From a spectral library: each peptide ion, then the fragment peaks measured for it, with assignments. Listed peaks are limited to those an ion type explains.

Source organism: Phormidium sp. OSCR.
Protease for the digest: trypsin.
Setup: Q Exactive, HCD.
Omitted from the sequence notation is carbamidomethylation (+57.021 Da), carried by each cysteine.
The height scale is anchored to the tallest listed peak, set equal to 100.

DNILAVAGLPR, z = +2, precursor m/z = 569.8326
mz:86.10 ab:88 imm. L/I
mz:175.12 ab:9 y1
mz:183.15 ab:16 internal LP-CO
mz:200.14 ab:100 internal NI-CO
mz:202.08 ab:6 a2
mz:211.14 ab:12 internal LP
mz:212.07 ab:12 b2-H2O
mz:228.13 ab:13 internal NI
mz:230.08 ab:80 b2
mz:255.14 ab:12 y2-NH3
mz:272.17 ab:13 y2
mz:315.17 ab:8 a3
mz:343.16 ab:31 b3
mz:442.28 ab:23 y4
mz:513.31 ab:22 y5
mz:612.38 ab:33 y6
mz:683.42 ab:56 y7
mz:796.50 ab:42 y8
Confidence: 99%

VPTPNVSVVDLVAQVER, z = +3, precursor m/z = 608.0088
mz:175.12 ab:26 y1
mz:200.10 ab:6 internal AQ
mz:201.12 ab:11 internal DL-CO
mz:212.10 ab:4 internal PN
mz:215.10 ab:13 internal VD
mz:229.12 ab:8 internal DL
mz:304.16 ab:7 y2
mz:311.17 ab:8 internal PNV
mz:403.23 ab:13 y3
mz:509.27 ab:10 b5
mz:513.28 ab:3 y4-H2O
mz:514.26 ab:4 y4-NH3
mz:531.29 ab:27 y4
mz:602.32 ab:100 y5
mz:677.36 ab:12 b7-H2O
mz:695.37 ab:9 b7
mz:701.39 ab:38 y6
mz:776.43 ab:7 b8-H2O
mz:777.42 ab:5 b8-NH3
mz:794.44 ab:24 b8
mz:814.48 ab:11 y7
mz:893.51 ab:5 b9
mz:929.50 ab:17 y8
mz:990.53 ab:3 b10-H2O
mz:1008.53 ab:51 b10
mz:1121.62 ab:9 b11
Confidence: 98%